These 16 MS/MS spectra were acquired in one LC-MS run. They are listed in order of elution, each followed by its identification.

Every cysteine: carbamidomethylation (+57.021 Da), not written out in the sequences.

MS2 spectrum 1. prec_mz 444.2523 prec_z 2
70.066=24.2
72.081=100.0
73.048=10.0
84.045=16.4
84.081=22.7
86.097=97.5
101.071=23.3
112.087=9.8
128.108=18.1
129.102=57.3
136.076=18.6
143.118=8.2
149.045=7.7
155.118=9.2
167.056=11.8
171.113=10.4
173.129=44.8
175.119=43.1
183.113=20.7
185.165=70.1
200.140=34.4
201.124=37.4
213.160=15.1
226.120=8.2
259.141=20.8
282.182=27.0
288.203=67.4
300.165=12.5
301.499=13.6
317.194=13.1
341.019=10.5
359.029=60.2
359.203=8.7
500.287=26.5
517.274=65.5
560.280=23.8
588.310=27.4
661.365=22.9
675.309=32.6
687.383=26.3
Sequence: VTVAPTGSR
Est. probability: 98%
Fragment matches:
70.066=24.2 <imm P>
72.081=100.0 <imm V>
73.048=10.0 <?>
84.045=16.4 <?>
84.081=22.7 <?>
86.097=97.5 <?>
101.071=23.3 <?>
112.087=9.8 <imm R-17>
128.108=18.1 <?>
129.102=57.3 <?>
136.076=18.6 <?>
143.118=8.2 <?>
149.045=7.7 <?>
155.118=9.2 <?>
167.056=11.8 <?>
171.113=10.4 <?>
173.129=44.8 <a2>
175.119=43.1 <y1>
183.113=20.7 <b2-18>
185.165=70.1 <?>
200.140=34.4 <?>
201.124=37.4 <b2>
213.160=15.1 <?>
226.120=8.2 <?>
259.141=20.8 <y5^2>
282.182=27.0 <b3-18>
288.203=67.4 <?>
300.165=12.5 <?>
301.499=13.6 <?>
317.194=13.1 <?>
341.019=10.5 <?>
359.029=60.2 <?>
359.203=8.7 <?>
500.287=26.5 <?>
517.274=65.5 <y5>
560.280=23.8 <?>
588.310=27.4 <y6>
661.365=22.9 <?>
675.309=32.6 <?>
687.383=26.3 <y7>

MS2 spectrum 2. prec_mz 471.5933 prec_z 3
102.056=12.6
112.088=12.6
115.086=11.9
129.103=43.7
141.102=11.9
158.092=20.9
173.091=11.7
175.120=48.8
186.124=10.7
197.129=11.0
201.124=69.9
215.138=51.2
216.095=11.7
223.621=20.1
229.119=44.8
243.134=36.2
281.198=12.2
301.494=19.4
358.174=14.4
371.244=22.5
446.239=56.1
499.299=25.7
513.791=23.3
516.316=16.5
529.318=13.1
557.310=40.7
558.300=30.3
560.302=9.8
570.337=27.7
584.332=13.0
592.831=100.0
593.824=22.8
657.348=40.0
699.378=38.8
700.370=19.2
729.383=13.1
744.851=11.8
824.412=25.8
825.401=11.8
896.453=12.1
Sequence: VEASGAALRPASGAR
Est. probability: 99%
Fragment matches:
102.056=12.6 <imm E>
112.088=12.6 <imm R-17>
115.086=11.9 <?>
129.103=43.7 <?>
141.102=11.9 <?>
158.092=20.9 <y1-17>
173.091=11.7 <?>
175.120=48.8 <y1>
186.124=10.7 <?>
197.129=11.0 <?>
201.124=69.9 <a2>
215.138=51.2 <?>
216.095=11.7 <?>
223.621=20.1 <?>
229.119=44.8 <b2>
243.134=36.2 <?>
281.198=12.2 <?>
301.494=19.4 <?>
358.174=14.4 <?>
371.244=22.5 <?>
446.239=56.1 <?>
499.299=25.7 <?>
513.791=23.3 <y11^2>
516.316=16.5 <?>
529.318=13.1 <?>
557.310=40.7 <y12^2>
558.300=30.3 <y6>
560.302=9.8 <?>
570.337=27.7 <?>
584.332=13.0 <?>
592.831=100.0 <y13^2>
593.824=22.8 <?>
657.348=40.0 <y14^2>
699.378=38.8 <?>
700.370=19.2 <?>
729.383=13.1 <?>
744.851=11.8 <?>
824.412=25.8 <?>
825.401=11.8 <?>
896.453=12.1 <?>

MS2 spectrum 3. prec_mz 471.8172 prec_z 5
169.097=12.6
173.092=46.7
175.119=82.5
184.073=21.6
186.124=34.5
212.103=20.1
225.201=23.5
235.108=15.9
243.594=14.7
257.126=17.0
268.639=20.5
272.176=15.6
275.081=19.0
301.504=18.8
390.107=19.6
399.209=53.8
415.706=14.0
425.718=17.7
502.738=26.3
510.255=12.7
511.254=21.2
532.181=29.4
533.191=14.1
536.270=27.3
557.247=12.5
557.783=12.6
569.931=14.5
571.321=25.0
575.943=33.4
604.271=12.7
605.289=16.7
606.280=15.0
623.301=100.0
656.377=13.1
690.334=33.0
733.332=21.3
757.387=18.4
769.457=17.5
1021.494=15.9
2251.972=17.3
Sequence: AANCDVCGKGPGFGNNISHSHR
Est. probability: 90%
Fragment matches:
169.097=12.6 <?>
173.092=46.7 <?>
175.119=82.5 <y1>
184.073=21.6 <?>
186.124=34.5 <internal-GK>
212.103=20.1 <internal-GPG>
225.201=23.5 <?>
235.108=15.9 <?>
243.594=14.7 <?>
257.126=17.0 <b3>
268.639=20.5 <y4^2>
272.176=15.6 <?>
275.081=19.0 <internal-NC>
301.504=18.8 <?>
390.107=19.6 <internal-NCD>
399.209=53.8 <y3>
415.706=14.0 <?>
425.718=17.7 <y7^2>
502.738=26.3 <y9-17^2>
510.255=12.7 <?>
511.254=21.2 <y9^2>
532.181=29.4 <b5>
533.191=14.1 <?>
536.270=27.3 <y4>
557.247=12.5 <?>
557.783=12.6 <?>
569.931=14.5 <?>
571.321=25.0 <?>
575.943=33.4 <?>
604.271=12.7 <?>
605.289=16.7 <y5-18>
606.280=15.0 <y5-17>
623.301=100.0 <y5>
656.377=13.1 <?>
690.334=33.0 <y13^2>
733.332=21.3 <?>
757.387=18.4 <?>
769.457=17.5 <?>
1021.494=15.9 <y9>
2251.972=17.3 <?>

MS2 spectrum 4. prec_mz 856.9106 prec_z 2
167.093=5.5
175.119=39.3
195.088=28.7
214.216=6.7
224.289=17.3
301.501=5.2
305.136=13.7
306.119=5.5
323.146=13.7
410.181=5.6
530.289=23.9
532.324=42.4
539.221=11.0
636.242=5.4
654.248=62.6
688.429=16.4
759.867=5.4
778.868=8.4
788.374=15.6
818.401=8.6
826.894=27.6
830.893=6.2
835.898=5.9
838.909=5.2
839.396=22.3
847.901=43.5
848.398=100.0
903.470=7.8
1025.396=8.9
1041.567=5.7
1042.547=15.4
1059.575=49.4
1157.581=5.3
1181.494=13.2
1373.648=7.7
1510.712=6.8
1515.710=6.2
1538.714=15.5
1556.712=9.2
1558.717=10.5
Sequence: HGQSEDQGGERPLFR
Est. probability: 99%
Fragment matches:
167.093=5.5 <a2>
175.119=39.3 <y1>
195.088=28.7 <b2>
214.216=6.7 <?>
224.289=17.3 <?>
301.501=5.2 <?>
305.136=13.7 <b3-18>
306.119=5.5 <b3-17>
323.146=13.7 <b3>
410.181=5.6 <b4>
530.289=23.9 <y9^2>
532.324=42.4 <y4>
539.221=11.0 <b5>
636.242=5.4 <b6-18>
654.248=62.6 <b6>
688.429=16.4 <y5>
759.867=5.4 <y13^2>
778.868=8.4 <?>
788.374=15.6 <y14^2>
818.401=8.6 <?>
826.894=27.6 <?>
830.893=6.2 <?>
835.898=5.9 <?>
838.909=5.2 <?>
839.396=22.3 <?>
847.901=43.5 <parent-18^2>
848.398=100.0 <parent-17^2>
903.470=7.8 <?>
1025.396=8.9 <b10>
1041.567=5.7 <y9-18>
1042.547=15.4 <y9-17>
1059.575=49.4 <y9>
1157.581=5.3 <y10-17>
1181.494=13.2 <b11>
1373.648=7.7 <y12-17>
1510.712=6.8 <a14>
1515.710=6.2 <?>
1538.714=15.5 <b14>
1556.712=9.2 <?>
1558.717=10.5 <y14-17>

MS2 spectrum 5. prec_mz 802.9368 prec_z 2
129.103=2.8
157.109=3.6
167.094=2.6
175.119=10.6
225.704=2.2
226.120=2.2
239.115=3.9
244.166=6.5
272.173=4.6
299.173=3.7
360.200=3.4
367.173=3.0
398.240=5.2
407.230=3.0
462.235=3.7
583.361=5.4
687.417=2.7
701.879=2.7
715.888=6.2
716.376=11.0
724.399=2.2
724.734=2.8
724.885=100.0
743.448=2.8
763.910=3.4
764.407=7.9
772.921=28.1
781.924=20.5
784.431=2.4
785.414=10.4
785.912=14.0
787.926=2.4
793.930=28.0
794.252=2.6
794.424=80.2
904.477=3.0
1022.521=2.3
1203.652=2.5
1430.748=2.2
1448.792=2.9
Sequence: RAILEQASGYRGQR
Est. probability: 90%
Fragment matches:
129.103=2.8 <?>
157.109=3.6 <y1-18>
167.094=2.6 <?>
175.119=10.6 <y1>
225.704=2.2 <?>
226.120=2.2 <?>
239.115=3.9 <?>
244.166=6.5 <?>
272.173=4.6 <?>
299.173=3.7 <?>
360.200=3.4 <y3>
367.173=3.0 <?>
398.240=5.2 <?>
407.230=3.0 <?>
462.235=3.7 <?>
583.361=5.4 <b5>
687.417=2.7 <?>
701.879=2.7 <?>
715.888=6.2 <b13^2>
716.376=11.0 <y13-17^2>
724.399=2.2 <?>
724.734=2.8 <?>
724.885=100.0 <y13^2>
743.448=2.8 <?>
763.910=3.4 <?>
764.407=7.9 <?>
772.921=28.1 <?>
781.924=20.5 <?>
784.431=2.4 <?>
785.414=10.4 <?>
785.912=14.0 <?>
787.926=2.4 <?>
793.930=28.0 <parent-18^2>
794.252=2.6 <?>
794.424=80.2 <parent-17^2>
904.477=3.0 <?>
1022.521=2.3 <y9>
1203.652=2.5 <?>
1430.748=2.2 <b13>
1448.792=2.9 <?>

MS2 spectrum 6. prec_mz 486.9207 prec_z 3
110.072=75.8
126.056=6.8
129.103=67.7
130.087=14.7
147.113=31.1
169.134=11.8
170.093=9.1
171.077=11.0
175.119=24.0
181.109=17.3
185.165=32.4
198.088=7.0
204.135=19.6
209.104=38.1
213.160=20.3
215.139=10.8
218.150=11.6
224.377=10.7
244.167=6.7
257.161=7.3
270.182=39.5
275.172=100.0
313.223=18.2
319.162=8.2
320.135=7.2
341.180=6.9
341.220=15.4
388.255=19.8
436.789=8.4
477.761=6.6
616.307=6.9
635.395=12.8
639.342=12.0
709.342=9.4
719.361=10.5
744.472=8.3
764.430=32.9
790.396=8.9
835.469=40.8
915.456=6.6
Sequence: QSPDKLAGETLDGK
Est. probability: 90%
Fragment matches:
110.072=75.8 <?>
126.056=6.8 <?>
129.103=67.7 <y1-18>
130.087=14.7 <y1-17>
147.113=31.1 <y1>
169.134=11.8 <?>
170.093=9.1 <?>
171.077=11.0 <?>
175.119=24.0 <?>
181.109=17.3 <?>
185.165=32.4 <?>
198.088=7.0 <b2-18>
204.135=19.6 <y2>
209.104=38.1 <?>
213.160=20.3 <?>
215.139=10.8 <?>
218.150=11.6 <?>
224.377=10.7 <?>
244.167=6.7 <?>
257.161=7.3 <?>
270.182=39.5 <?>
275.172=100.0 <?>
313.223=18.2 <?>
319.162=8.2 <y3>
320.135=7.2 <?>
341.180=6.9 <?>
341.220=15.4 <?>
388.255=19.8 <?>
436.789=8.4 <?>
477.761=6.6 <?>
616.307=6.9 <?>
635.395=12.8 <?>
639.342=12.0 <?>
709.342=9.4 <?>
719.361=10.5 <y7>
744.472=8.3 <?>
764.430=32.9 <?>
790.396=8.9 <y8>
835.469=40.8 <?>
915.456=6.6 <?>

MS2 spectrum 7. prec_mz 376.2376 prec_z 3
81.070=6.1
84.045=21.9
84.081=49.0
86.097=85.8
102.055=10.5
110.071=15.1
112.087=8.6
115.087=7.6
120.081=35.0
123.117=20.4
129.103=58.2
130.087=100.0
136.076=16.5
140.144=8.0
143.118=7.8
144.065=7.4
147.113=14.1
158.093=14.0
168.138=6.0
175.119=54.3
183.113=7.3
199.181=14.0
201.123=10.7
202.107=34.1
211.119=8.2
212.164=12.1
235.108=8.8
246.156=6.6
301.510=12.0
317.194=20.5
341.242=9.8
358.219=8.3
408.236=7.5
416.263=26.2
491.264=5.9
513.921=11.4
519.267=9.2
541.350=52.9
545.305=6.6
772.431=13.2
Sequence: LIKNIEVAAR
Est. probability: 99%
Fragment matches:
81.070=6.1 <?>
84.045=21.9 <imm E-18>
84.081=49.0 <imm K-17>
86.097=85.8 <imm L/I>
102.055=10.5 <imm E>
110.071=15.1 <?>
112.087=8.6 <imm R-17>
115.087=7.6 <?>
120.081=35.0 <?>
123.117=20.4 <?>
129.103=58.2 <?>
130.087=100.0 <?>
136.076=16.5 <?>
140.144=8.0 <?>
143.118=7.8 <?>
144.065=7.4 <?>
147.113=14.1 <?>
158.093=14.0 <y1-17>
168.138=6.0 <?>
175.119=54.3 <y1>
183.113=7.3 <?>
199.181=14.0 <a2>
201.123=10.7 <?>
202.107=34.1 <?>
211.119=8.2 <?>
212.164=12.1 <?>
235.108=8.8 <?>
246.156=6.6 <y2>
301.510=12.0 <?>
317.194=20.5 <y3>
341.242=9.8 <?>
358.219=8.3 <?>
408.236=7.5 <?>
416.263=26.2 <y4>
491.264=5.9 <?>
513.921=11.4 <?>
519.267=9.2 <?>
541.350=52.9 <?>
545.305=6.6 <y5>
772.431=13.2 <y7>

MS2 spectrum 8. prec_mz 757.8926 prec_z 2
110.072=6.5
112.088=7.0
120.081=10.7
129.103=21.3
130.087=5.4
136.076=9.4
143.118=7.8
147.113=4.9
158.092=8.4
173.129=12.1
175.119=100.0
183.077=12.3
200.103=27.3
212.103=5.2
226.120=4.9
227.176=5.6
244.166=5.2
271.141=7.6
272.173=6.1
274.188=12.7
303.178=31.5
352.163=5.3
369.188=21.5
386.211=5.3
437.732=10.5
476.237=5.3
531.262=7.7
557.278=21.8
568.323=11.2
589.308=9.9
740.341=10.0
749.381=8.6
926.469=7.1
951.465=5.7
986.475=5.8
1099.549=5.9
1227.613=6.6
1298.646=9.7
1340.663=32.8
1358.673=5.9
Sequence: AQAQLEREWLDR
Est. probability: 90%
Fragment matches:
110.072=6.5 <?>
112.088=7.0 <imm R-17>
120.081=10.7 <?>
129.103=21.3 <?>
130.087=5.4 <?>
136.076=9.4 <?>
143.118=7.8 <?>
147.113=4.9 <?>
158.092=8.4 <y1-17>
173.129=12.1 <?>
175.119=100.0 <y1>
183.077=12.3 <b2-17>
200.103=27.3 <b2>
212.103=5.2 <?>
226.120=4.9 <?>
227.176=5.6 <?>
244.166=5.2 <?>
271.141=7.6 <b3>
272.173=6.1 <?>
274.188=12.7 <?>
303.178=31.5 <?>
352.163=5.3 <?>
369.188=21.5 <?>
386.211=5.3 <?>
437.732=10.5 <y6^2>
476.237=5.3 <?>
531.262=7.7 <?>
557.278=21.8 <?>
568.323=11.2 <?>
589.308=9.9 <y4>
740.341=10.0 <?>
749.381=8.6 <parent-17^2>
926.469=7.1 <b8>
951.465=5.7 <?>
986.475=5.8 <y7-17>
1099.549=5.9 <y8-17>
1227.613=6.6 <y9-17>
1298.646=9.7 <y10-17>
1340.663=32.8 <b11>
1358.673=5.9 <?>

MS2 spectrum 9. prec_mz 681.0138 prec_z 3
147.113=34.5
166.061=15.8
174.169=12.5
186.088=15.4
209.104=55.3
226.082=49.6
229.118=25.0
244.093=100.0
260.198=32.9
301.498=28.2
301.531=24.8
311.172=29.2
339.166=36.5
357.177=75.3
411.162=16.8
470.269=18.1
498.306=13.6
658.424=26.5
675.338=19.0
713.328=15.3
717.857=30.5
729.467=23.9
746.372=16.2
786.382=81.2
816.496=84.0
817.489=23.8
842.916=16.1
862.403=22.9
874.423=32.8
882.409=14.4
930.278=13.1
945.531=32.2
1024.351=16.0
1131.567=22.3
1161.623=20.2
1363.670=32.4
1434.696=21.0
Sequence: ENLIHASDSEESAIRELK
Est. probability: 99%
Fragment matches:
147.113=34.5 <y1>
166.061=15.8 <?>
174.169=12.5 <?>
186.088=15.4 <?>
209.104=55.3 <internal-HA>
226.082=49.6 <b2-18>
229.118=25.0 <?>
244.093=100.0 <b2>
260.198=32.9 <y2>
301.498=28.2 <?>
301.531=24.8 <?>
311.172=29.2 <?>
339.166=36.5 <b3-18>
357.177=75.3 <b3>
411.162=16.8 <internal-HASD>
470.269=18.1 <b4>
498.306=13.6 <?>
658.424=26.5 <y5>
675.338=19.0 <parent-17^3>
713.328=15.3 <?>
717.857=30.5 <y13^2>
729.467=23.9 <y6>
746.372=16.2 <?>
786.382=81.2 <y14^2>
816.496=84.0 <y7>
817.489=23.8 <?>
842.916=16.1 <y15^2>
862.403=22.9 <b8-18>
874.423=32.8 <?>
882.409=14.4 <b16-18^2>
930.278=13.1 <?>
945.531=32.2 <y8>
1024.351=16.0 <?>
1131.567=22.3 <?>
1161.623=20.2 <y10>
1363.670=32.4 <y12>
1434.696=21.0 <y13>

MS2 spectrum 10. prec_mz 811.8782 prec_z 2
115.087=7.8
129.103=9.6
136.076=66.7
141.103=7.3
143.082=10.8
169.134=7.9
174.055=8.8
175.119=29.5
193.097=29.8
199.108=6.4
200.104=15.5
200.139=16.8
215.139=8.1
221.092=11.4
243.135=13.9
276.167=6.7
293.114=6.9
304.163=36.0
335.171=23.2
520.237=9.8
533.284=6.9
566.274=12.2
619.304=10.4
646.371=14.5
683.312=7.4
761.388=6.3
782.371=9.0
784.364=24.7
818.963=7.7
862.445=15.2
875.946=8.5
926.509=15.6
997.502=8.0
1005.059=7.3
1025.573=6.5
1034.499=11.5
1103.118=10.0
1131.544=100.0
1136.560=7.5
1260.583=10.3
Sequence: AAGYEPGDTDLAWTR
Est. probability: 99%
Fragment matches:
115.087=7.8 <a2>
129.103=9.6 <?>
136.076=66.7 <imm Y>
141.103=7.3 <?>
143.082=10.8 <b2>
169.134=7.9 <?>
174.055=8.8 <?>
175.119=29.5 <y1>
193.097=29.8 <internal-GY-28>
199.108=6.4 <?>
200.104=15.5 <b3>
200.139=16.8 <?>
215.139=8.1 <?>
221.092=11.4 <internal-GY>
243.135=13.9 <?>
276.167=6.7 <y2>
293.114=6.9 <internal-YE>
304.163=36.0 <?>
335.171=23.2 <?>
520.237=9.8 <?>
533.284=6.9 <y4>
566.274=12.2 <y10^2>
619.304=10.4 <?>
646.371=14.5 <y5>
683.312=7.4 <?>
761.388=6.3 <y6>
782.371=9.0 <?>
784.364=24.7 <?>
818.963=7.7 <?>
862.445=15.2 <y7>
875.946=8.5 <?>
926.509=15.6 <?>
997.502=8.0 <?>
1005.059=7.3 <?>
1025.573=6.5 <?>
1034.499=11.5 <y9>
1103.118=10.0 <?>
1131.544=100.0 <y10>
1136.560=7.5 <?>
1260.583=10.3 <y11>

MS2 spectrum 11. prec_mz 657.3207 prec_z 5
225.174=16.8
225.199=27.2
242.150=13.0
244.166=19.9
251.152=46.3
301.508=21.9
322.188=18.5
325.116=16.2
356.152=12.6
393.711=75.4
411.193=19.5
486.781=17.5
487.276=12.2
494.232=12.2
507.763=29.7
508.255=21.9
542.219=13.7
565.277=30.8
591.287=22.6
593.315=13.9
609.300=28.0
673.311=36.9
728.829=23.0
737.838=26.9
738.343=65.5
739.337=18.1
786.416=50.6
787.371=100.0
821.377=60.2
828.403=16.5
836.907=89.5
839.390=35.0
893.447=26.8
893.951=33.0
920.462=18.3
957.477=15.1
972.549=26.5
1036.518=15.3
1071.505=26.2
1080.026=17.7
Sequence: LHAGETETVGESGTQIVVETDDIDHFGNRR
Est. probability: 99%
Fragment matches:
225.174=16.8 <?>
225.199=27.2 <?>
242.150=13.0 <internal-QI>
244.166=19.9 <?>
251.152=46.3 <b2>
301.508=21.9 <?>
322.188=18.5 <b3>
325.116=16.2 <?>
356.152=12.6 <?>
393.711=75.4 <y6^2>
411.193=19.5 <b8-18^2>
486.781=17.5 <?>
487.276=12.2 <?>
494.232=12.2 <?>
507.763=29.7 <y8^2>
508.255=21.9 <b5>
542.219=13.7 <?>
565.277=30.8 <y9^2>
591.287=22.6 <b6-18>
593.315=13.9 <?>
609.300=28.0 <b6>
673.311=36.9 <y11^2>
728.829=23.0 <y12-18^2>
737.838=26.9 <y12^2>
738.343=65.5 <b7>
739.337=18.1 <?>
786.416=50.6 <y6>
787.371=100.0 <y13^2>
821.377=60.2 <b8-18>
828.403=16.5 <?>
836.907=89.5 <y14^2>
839.390=35.0 <b8>
893.447=26.8 <y15^2>
893.951=33.0 <y15^2 iso1>
920.462=18.3 <?>
957.477=15.1 <y16^2>
972.549=26.5 <?>
1036.518=15.3 <y18^2>
1071.505=26.2 <y19-17^2>
1080.026=17.7 <y19^2>

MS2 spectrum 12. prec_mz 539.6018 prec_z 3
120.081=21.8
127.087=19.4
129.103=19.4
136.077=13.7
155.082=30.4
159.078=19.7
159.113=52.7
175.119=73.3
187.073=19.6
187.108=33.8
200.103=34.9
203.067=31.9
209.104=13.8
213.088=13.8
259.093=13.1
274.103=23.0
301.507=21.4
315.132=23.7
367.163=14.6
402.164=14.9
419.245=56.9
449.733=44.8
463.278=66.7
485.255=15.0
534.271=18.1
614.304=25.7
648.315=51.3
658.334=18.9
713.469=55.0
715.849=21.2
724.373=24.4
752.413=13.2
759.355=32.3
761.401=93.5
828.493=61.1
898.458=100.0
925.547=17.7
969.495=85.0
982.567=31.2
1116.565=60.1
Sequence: VSDAQFAHLNDMLR
Est. probability: 99%
Fragment matches:
120.081=21.8 <imm F>
127.087=19.4 <?>
129.103=19.4 <?>
136.077=13.7 <?>
155.082=30.4 <?>
159.078=19.7 <internal-DA-28>
159.113=52.7 <a2>
175.119=73.3 <y1>
187.073=19.6 <internal-DA>
187.108=33.8 <b2>
200.103=34.9 <internal-AQ>
203.067=31.9 <internal-SD>
209.104=13.8 <internal-AH>
213.088=13.8 <?>
259.093=13.1 <?>
274.103=23.0 <internal-SDA>
301.507=21.4 <?>
315.132=23.7 <internal-DAQ>
367.163=14.6 <?>
402.164=14.9 <internal-SDAQ>
419.245=56.9 <y3>
449.733=44.8 <y7^2>
463.278=66.7 <?>
485.255=15.0 <y8^2>
534.271=18.1 <y4>
614.304=25.7 <y10-17^2>
648.315=51.3 <y5>
658.334=18.9 <y11^2>
713.469=55.0 <?>
715.849=21.2 <y12^2>
724.373=24.4 <?>
752.413=13.2 <?>
759.355=32.3 <?>
761.401=93.5 <y6>
828.493=61.1 <?>
898.458=100.0 <y7>
925.547=17.7 <?>
969.495=85.0 <?>
982.567=31.2 <?>
1116.565=60.1 <y9>

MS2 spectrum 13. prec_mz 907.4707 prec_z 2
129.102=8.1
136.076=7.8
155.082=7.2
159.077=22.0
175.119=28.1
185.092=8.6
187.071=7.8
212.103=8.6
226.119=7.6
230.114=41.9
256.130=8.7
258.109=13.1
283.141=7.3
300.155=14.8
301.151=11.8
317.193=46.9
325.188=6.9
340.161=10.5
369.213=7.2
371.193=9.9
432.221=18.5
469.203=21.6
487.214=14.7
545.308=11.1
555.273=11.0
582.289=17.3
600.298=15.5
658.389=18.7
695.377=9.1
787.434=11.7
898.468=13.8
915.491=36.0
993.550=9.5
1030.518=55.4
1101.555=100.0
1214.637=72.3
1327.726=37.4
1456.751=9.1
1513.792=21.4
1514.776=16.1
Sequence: TGAAGELLADQELLDAAR
Est. probability: 99%
Fragment matches:
129.102=8.1 <?>
136.076=7.8 <?>
155.082=7.2 <?>
159.077=22.0 <b2>
175.119=28.1 <y1>
185.092=8.6 <?>
187.071=7.8 <internal-GE>
212.103=8.6 <b3-18>
226.119=7.6 <?>
230.114=41.9 <b3>
256.130=8.7 <?>
258.109=13.1 <internal-QE>
283.141=7.3 <b4-18>
300.155=14.8 <internal-GEL>
301.151=11.8 <b4>
317.193=46.9 <y3>
325.188=6.9 <?>
340.161=10.5 <b5-18>
369.213=7.2 <?>
371.193=9.9 <internal-QEL>
432.221=18.5 <y4>
469.203=21.6 <b6-18>
487.214=14.7 <b6>
545.308=11.1 <y5>
555.273=11.0 <?>
582.289=17.3 <b7-18>
600.298=15.5 <b7>
658.389=18.7 <y6>
695.377=9.1 <b8-18>
787.434=11.7 <y7>
898.468=13.8 <parent-18^2>
915.491=36.0 <y8>
993.550=9.5 <?>
1030.518=55.4 <y9>
1101.555=100.0 <y10>
1214.637=72.3 <y11>
1327.726=37.4 <y12>
1456.751=9.1 <?>
1513.792=21.4 <y14>
1514.776=16.1 <?>

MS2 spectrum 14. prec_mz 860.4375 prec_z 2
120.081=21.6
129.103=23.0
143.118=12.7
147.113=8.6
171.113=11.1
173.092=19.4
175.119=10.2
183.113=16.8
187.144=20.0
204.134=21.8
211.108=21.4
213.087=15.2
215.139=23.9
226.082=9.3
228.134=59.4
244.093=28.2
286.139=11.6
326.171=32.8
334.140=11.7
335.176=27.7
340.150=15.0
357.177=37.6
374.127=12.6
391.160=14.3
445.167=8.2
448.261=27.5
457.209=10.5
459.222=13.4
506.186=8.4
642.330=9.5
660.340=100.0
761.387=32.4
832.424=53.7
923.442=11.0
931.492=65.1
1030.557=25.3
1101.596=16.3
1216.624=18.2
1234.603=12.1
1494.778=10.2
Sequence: LNEFDAVVATPDLMGK
Est. probability: 99%
Fragment matches:
120.081=21.6 <imm F>
129.103=23.0 <y1-18>
143.118=12.7 <internal-AV-28>
147.113=8.6 <y1>
171.113=11.1 <internal-AV>
173.092=19.4 <internal-AT>
175.119=10.2 <?>
183.113=16.8 <?>
187.144=20.0 <?>
204.134=21.8 <y2>
211.108=21.4 <b2-17>
213.087=15.2 <internal-PD>
215.139=23.9 <?>
226.082=9.3 <internal-NE-18>
228.134=59.4 <b2>
244.093=28.2 <internal-NE>
286.139=11.6 <internal-DAV>
326.171=32.8 <internal-PDL>
334.140=11.7 <internal-FDA>
335.176=27.7 <y3>
340.150=15.0 <b3-17>
357.177=37.6 <b3>
374.127=12.6 <?>
391.160=14.3 <internal-NEF>
445.167=8.2 <?>
448.261=27.5 <y4>
457.209=10.5 <internal-PDLM>
459.222=13.4 <?>
506.186=8.4 <internal-NEFD>
642.330=9.5 <y6-18>
660.340=100.0 <y6>
761.387=32.4 <y7>
832.424=53.7 <y8>
923.442=11.0 <?>
931.492=65.1 <y9>
1030.557=25.3 <y10>
1101.596=16.3 <y11>
1216.624=18.2 <y12>
1234.603=12.1 <?>
1494.778=10.2 <?>

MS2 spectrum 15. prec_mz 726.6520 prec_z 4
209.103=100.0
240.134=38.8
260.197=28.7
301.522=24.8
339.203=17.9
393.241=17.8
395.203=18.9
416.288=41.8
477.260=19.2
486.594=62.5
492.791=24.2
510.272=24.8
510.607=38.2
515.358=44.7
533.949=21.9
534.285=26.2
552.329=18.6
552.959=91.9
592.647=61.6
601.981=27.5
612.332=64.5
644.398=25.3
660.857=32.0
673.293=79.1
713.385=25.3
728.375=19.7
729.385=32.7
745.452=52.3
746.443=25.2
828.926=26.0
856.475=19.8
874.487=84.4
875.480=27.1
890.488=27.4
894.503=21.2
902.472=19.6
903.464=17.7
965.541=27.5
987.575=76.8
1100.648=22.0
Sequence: HASVYDLPARLPHAAGFLIETEVGVLK
Est. probability: 99%
Fragment matches:
209.103=100.0 <b2>
240.134=38.8 <?>
260.197=28.7 <y2>
301.522=24.8 <?>
339.203=17.9 <?>
393.241=17.8 <?>
395.203=18.9 <b4>
416.288=41.8 <y4>
477.260=19.2 <?>
486.594=62.5 <b13^3>
492.791=24.2 <?>
510.272=24.8 <b14^3>
510.607=38.2 <b14^3 iso1>
515.358=44.7 <y5>
533.949=21.9 <b15^3>
534.285=26.2 <b15^3 iso1>
552.329=18.6 <?>
552.959=91.9 <b16^3>
592.647=61.6 <?>
601.981=27.5 <b17^3>
612.332=64.5 <b11^2>
644.398=25.3 <y6>
660.857=32.0 <b12^2>
673.293=79.1 <b6>
713.385=25.3 <?>
728.375=19.7 <?>
729.385=32.7 <b13^2>
745.452=52.3 <y7>
746.443=25.2 <?>
828.926=26.0 <b16^2>
856.475=19.8 <y8-18>
874.487=84.4 <y8>
875.480=27.1 <?>
890.488=27.4 <?>
894.503=21.2 <?>
902.472=19.6 <b17^2>
903.464=17.7 <?>
965.541=27.5 <?>
987.575=76.8 <y9>
1100.648=22.0 <y10>

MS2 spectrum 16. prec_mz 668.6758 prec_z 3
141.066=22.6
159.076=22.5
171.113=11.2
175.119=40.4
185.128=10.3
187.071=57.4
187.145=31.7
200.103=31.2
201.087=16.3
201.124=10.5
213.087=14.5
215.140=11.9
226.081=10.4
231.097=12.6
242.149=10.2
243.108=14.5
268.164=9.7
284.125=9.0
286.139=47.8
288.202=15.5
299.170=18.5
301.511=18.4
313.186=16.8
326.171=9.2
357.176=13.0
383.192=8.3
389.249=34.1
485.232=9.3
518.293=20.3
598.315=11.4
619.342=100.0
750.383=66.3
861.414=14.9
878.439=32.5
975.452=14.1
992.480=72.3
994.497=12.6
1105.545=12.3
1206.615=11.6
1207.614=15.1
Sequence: GEVAQLAETINQMTETLR
Est. probability: 99%
Fragment matches:
141.066=22.6 <?>
159.076=22.5 <a2>
171.113=11.2 <internal-VA>
175.119=40.4 <y1>
185.128=10.3 <internal-LA>
187.071=57.4 <b2>
187.145=31.7 <internal-TI-28>
200.103=31.2 <internal-AQ>
201.087=16.3 <internal-AE>
201.124=10.5 <?>
213.087=14.5 <internal-ET-18>
215.140=11.9 <internal-TI>
226.081=10.4 <?>
231.097=12.6 <internal-ET>
242.149=10.2 <internal-QL>
243.108=14.5 <internal-NQ>
268.164=9.7 <?>
284.125=9.0 <?>
286.139=47.8 <b3>
288.202=15.5 <y2>
299.170=18.5 <internal-VAQ>
301.511=18.4 <?>
313.186=16.8 <internal-AQL>
326.171=9.2 <?>
357.176=13.0 <b4>
383.192=8.3 <?>
389.249=34.1 <y3>
485.232=9.3 <b5>
518.293=20.3 <y4>
598.315=11.4 <b6>
619.342=100.0 <y5>
750.383=66.3 <y6>
861.414=14.9 <y7-17>
878.439=32.5 <y7>
975.452=14.1 <y8-17>
992.480=72.3 <y8>
994.497=12.6 <?>
1105.545=12.3 <?>
1206.615=11.6 <y10>
1207.614=15.1 <y10 iso1>

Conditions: Material from Streptomyces peucetius subsp. caesius was analysed. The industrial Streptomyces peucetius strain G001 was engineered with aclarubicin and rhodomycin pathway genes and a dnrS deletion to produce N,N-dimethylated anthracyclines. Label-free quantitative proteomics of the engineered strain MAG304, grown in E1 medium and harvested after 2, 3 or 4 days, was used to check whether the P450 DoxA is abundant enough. enzyme=trypsin. Acquisition details: instrument Q Exactive HF, fragmentation HCD.